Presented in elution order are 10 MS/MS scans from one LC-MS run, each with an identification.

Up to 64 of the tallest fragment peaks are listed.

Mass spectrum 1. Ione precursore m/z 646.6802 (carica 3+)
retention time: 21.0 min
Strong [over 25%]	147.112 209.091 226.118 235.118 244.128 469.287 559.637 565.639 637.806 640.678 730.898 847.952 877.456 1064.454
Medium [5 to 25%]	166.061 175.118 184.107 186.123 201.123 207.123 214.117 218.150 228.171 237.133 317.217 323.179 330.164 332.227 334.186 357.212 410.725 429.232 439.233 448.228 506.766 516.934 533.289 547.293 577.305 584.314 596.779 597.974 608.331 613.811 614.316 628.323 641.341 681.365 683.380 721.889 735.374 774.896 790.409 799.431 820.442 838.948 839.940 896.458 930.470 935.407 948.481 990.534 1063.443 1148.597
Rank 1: SLYNLGGSRSISINLMGR 90%
Modified residues: none
Share of listed intensity explained: 11%
Peak identities: y14 2+ (730.898), parent-H2O 3+ (640.678), y11-H2O 2+ (608.331), b11 (1148.597), b9 (948.481), y1 (175.118), y7 (790.409), b9-H2O (930.470), y14-H2O 2+ (721.889), b2 (201.123), y9 (990.534)

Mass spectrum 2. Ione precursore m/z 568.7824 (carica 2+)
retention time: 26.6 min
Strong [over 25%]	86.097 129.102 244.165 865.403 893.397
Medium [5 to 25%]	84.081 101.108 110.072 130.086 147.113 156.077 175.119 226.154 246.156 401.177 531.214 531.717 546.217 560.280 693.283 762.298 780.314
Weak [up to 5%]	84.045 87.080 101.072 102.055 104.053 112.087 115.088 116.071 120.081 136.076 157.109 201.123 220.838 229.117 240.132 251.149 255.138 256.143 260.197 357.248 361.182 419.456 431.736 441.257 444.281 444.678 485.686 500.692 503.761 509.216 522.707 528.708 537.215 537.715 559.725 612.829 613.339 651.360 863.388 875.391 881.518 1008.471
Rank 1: REDYESLPK 99%
Modified residues: none
Share of listed intensity explained: 72%
Peak identities: y2 (244.165), y1-H2O (129.102), b7 (893.397), a7 (865.403), immonium L/I (86.097), y1 (147.113), immonium K-NH3 (84.081), b6 (780.314), y2-H2O (226.154), y1-NH3 (130.086), b5 (693.283), b3 (401.177), b6-H2O (762.298), immonium K (101.108), b7-H2O (875.391), immonium Y (136.076), y4 (444.281), int(SL) (201.123), immonium E (102.055), immonium R-NH3 (112.087), immonium E-H2O (84.045), y3 (357.248)

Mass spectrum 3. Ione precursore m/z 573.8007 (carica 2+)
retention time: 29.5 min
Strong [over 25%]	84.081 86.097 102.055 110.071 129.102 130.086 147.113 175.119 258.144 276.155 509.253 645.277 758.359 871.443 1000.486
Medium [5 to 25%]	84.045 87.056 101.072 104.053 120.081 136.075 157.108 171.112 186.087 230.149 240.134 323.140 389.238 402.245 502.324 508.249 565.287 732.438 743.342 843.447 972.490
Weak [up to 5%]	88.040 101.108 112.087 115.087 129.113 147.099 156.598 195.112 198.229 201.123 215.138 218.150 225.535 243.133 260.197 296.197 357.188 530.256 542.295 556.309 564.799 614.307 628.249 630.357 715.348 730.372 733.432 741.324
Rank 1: RQNMDLLEK 99%
Modified residues: none
Share of listed intensity explained: 72%
Peak identities: immonium L/I (86.097), y1 (147.113), y1-H2O (129.102), b6 (758.359), b5 (645.277), y1-NH3 (130.086), immonium K-NH3 (84.081), b7 (871.443), y2-H2O (258.144), immonium E (102.055), y2 (276.155), b8 (1000.486), y4 (502.324), a7 (843.447), immonium E-H2O (84.045), parent-NH3 2+ (565.287), a8 (972.490), y3 (389.238), immonium Q (101.072), b5 2+ (323.140), immonium M (104.053), immonium N (87.056), a1 (129.113), immonium R-NH3 (112.087), int(LE-CO) (215.138), immonium K (101.108), y6-H2O (730.372), immonium D (88.040), int(LE) (243.133), parent-H2O 2+ (564.799), b5-NH3 (628.249)

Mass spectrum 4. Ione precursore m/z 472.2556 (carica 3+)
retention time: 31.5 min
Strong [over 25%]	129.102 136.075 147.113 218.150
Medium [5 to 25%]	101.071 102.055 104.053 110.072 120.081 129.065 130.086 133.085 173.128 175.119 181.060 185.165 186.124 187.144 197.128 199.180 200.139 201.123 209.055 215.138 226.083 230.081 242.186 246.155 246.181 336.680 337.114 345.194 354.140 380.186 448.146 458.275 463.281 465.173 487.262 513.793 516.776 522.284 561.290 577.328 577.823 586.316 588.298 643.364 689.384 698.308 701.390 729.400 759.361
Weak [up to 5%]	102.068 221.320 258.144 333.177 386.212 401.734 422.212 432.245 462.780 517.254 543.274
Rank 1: ENQQLIKEVDAK 99%
Modified residues: none
Share of listed intensity explained: 48%
Peak identities: y1-H2O (129.102), y2 (218.150), y1 (147.113), a1 (102.055), y1-NH3 (130.086), immonium Q (101.071), y5 (561.290), b2-H2O (226.083), y10-NH3 2+ (577.823), y2-H2O (200.139), y2-NH3 (201.123), y6 (689.384), y6 2+ (345.194), y10-H2O 2+ (577.328), y8 2+ (458.275), y6-NH3 2+ (336.680), y11 2+ (643.364), y9-NH3 2+ (513.793), b3-H2O (354.140), y4 (432.245), y5-H2O (543.274), y3 (333.177), y7 2+ (401.734)

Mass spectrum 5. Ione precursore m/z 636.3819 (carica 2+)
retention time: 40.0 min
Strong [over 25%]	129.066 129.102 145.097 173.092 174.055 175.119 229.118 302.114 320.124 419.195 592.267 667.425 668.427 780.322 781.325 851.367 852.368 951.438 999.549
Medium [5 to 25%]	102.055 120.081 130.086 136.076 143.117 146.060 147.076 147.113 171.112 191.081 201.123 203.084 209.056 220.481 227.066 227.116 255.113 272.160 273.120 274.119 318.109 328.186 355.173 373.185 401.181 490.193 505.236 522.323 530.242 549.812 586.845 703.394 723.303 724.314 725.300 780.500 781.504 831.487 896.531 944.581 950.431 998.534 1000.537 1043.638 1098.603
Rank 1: VEVLKEQVSIK 90%
Modified residues: none
Share of listed intensity explained: 15%
Peak identities: b2 (229.118), y1-H2O (129.102), a2 (201.123), y1 (147.113), b3 (328.186), y9 2+ (522.323), y8 (944.581), y7 (831.487), y1-NH3 (130.086), y6 (703.394), immonium E (102.055), y10 2+ (586.845), y9 (1043.638)
Likely co-fragmented peptide: TAVCDIPPRGLK, 2+, precursor 635.35. Ions: b2 (173.092), b3 (272.160), b5 (490.193), y6 (667.425), y7 (780.500), y9 (998.534)

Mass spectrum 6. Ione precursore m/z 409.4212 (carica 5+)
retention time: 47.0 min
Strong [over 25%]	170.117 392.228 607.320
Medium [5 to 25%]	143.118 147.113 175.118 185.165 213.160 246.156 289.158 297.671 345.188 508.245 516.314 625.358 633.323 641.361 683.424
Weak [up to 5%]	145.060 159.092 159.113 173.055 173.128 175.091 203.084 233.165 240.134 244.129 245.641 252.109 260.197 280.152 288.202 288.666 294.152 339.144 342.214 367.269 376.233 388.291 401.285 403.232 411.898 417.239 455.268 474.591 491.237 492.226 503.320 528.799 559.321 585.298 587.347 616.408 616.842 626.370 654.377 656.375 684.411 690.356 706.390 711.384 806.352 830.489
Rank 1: GIHNSIGDYRWQLDKIK 90%
Modified residues: none
Share of listed intensity explained: 11%
Peak identities: y9 2+ (625.358), y1 (147.113), a2 (143.118), y4 (503.320), y2 (260.197), y5 (616.408), y9 3+ (417.239), y11 3+ (474.591), y11 2+ (711.384), y3 (388.291), b5-NH3 (492.226), y9-NH3 2+ (616.842), b5-H2O (491.237), immonium W (159.092)

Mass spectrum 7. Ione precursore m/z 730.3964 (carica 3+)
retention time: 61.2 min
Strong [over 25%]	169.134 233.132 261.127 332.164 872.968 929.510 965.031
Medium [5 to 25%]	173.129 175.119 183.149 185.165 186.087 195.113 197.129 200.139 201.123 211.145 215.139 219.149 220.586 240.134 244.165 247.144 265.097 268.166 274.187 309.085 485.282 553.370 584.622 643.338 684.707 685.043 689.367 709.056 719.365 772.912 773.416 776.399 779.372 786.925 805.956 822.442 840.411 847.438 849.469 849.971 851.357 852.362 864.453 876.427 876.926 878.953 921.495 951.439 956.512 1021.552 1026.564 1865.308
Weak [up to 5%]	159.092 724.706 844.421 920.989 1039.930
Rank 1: M(ox)LAITANTLRQQLTNTEVR 99%
Modified residues: oxidation on M1
Share of listed intensity explained: 65%
Peak identities: y15 2+ (872.968), y17 2+ (965.031), a2 (233.132), y16 2+ (929.510), b2 (261.127), b3 (332.164), y14 2+ (822.442), y1 (175.119), y2 (274.187), y13 2+ (786.925), b3-CH4SO (268.166), b2-CH4SO (197.129), y17-NH3 2+ (956.512), int(IT) (215.139), y6 (719.365), y15-NH3 2+ (864.453), int(NTLR) (485.282), y16-NH3 2+ isotope (921.495), int(AN) (186.087), y16-NH3 2+ (920.989)

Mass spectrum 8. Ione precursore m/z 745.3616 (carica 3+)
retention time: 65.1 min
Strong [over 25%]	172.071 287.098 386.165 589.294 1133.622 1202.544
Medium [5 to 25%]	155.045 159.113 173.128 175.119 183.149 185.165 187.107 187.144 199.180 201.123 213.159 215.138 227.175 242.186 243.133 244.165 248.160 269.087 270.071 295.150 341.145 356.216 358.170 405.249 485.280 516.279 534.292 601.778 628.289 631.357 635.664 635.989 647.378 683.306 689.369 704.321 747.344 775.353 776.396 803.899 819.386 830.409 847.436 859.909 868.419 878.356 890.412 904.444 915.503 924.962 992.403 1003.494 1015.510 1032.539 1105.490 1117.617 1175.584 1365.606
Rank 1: NGDVIELKYPLNCADPTSER 99%
Modified residues: none
Share of listed intensity explained: 75%
Peak identities: y5 (589.294), b3 (287.098), y11 (1202.544), b2 (172.071), b4 (386.165), y12 (1365.606), y9 (992.403), int(LK) (242.186), y8 (878.356), int(IE) (243.133), int(ELKY) (534.292), y1 (175.119), y16 2+ (924.962), a4 (358.170), b3-NH3 (270.071), int(IE-CO) (215.138), y6 (704.321), b9 (1032.539), y7 (775.353), y15 2+ (868.419), y11 2+ (601.778), y14 2+ (803.899), y13 2+ (747.344), b2-NH3 (155.045), int(VI-CO) (185.165), y12 2+ (683.306), b3-H2O (269.087), y5 2+ (295.150), y10 (1105.490), int(IEL) (356.216), int(VI) (213.159), b9-NH3 (1015.510), y15-NH3 2+ (859.909), int(LKY) (405.249), b6 (628.289)

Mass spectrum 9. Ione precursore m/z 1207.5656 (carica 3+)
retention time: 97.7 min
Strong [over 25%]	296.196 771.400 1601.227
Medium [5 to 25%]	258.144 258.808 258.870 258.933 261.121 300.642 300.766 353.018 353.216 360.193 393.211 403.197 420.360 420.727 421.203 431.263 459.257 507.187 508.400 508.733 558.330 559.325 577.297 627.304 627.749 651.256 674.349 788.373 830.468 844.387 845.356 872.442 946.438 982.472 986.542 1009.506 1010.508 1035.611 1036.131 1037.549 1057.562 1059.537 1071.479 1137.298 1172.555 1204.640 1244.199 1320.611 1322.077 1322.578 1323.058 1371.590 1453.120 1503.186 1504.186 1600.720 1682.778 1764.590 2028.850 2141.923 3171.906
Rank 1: GTVYPVVYVDDSAILDCQFSEFYHTPPPGFEK 90%
Modified residues: none
Share of listed intensity explained: 58%
Peak identities: y7 (771.400), y28 2+ isotope (1601.227), int(PVV) (296.196), b3 (258.144), y6 (674.349), y23 2+ isotope (1322.578), int(VYPV) (459.257), y8 (872.442), y25 2+ (1453.120), y5 (577.297), y28 2+ (1600.720), a4 (393.211), y24 2+ (1371.590), y10 (1172.555), y18 2+ (1071.479), y18 (2141.923), b4 (421.203), y23 2+ (1322.077), y14 (1682.778), y9 isotope (1010.508), y17 (2028.850), y9 (1009.506), b4-H2O (403.197)

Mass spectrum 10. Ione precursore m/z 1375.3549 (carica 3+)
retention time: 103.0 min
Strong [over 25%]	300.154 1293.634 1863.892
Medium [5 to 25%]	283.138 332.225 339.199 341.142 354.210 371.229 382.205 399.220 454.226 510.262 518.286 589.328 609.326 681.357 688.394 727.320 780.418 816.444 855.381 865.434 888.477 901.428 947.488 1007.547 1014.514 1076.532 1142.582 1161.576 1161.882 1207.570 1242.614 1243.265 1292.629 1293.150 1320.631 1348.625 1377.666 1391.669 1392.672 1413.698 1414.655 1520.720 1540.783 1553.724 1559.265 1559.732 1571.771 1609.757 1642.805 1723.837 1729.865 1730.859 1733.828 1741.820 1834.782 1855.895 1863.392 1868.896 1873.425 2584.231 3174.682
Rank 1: AIDVPGQVQVYELQPSNLEADQPLQAIMEMGAVAADKGK 90%
Modified residues: none
Share of listed intensity explained: 59%
Peak identities: b3 (300.154), y35 2+ isotope (1863.892), y25 2+ (1292.629), int(PGQ) (283.138), y12 (1207.570), y6 (589.328), y17 isotope (1730.859), int(PGQVQ) (510.262), int(PGQVQV) (609.326), y9 (816.444), b4 (399.220), y10 (947.488), int(VPGQ) (382.205), y35 2+ (1863.392), y3 (332.225), y14 isotope (1392.672), y17 (1729.865), y17 2+ (865.434), y11 (1076.532), y14 (1391.669), y5 (518.286), y13 (1320.631), b10 (1007.547), b8 (780.418), b14 (1540.783), y29 2+ (1559.265), y25 (2584.231), int(LQP) (339.199), int(DQP) (341.142), y7 (688.394), int(DQPL) (454.226), b7 (681.357)

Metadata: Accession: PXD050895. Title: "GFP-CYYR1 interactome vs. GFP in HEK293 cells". Sample organism: Homo sapiens. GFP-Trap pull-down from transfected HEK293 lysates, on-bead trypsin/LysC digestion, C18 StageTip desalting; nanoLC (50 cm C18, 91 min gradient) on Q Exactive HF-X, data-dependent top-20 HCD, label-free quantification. Recorded for this sample: strain: HEK293; material: cell lysate; extract: GFP-Trap affinity pull-down. The proteins were cleaved with trypsin. MS instrument: Q Exactive HF-X | fragmentation: HCD.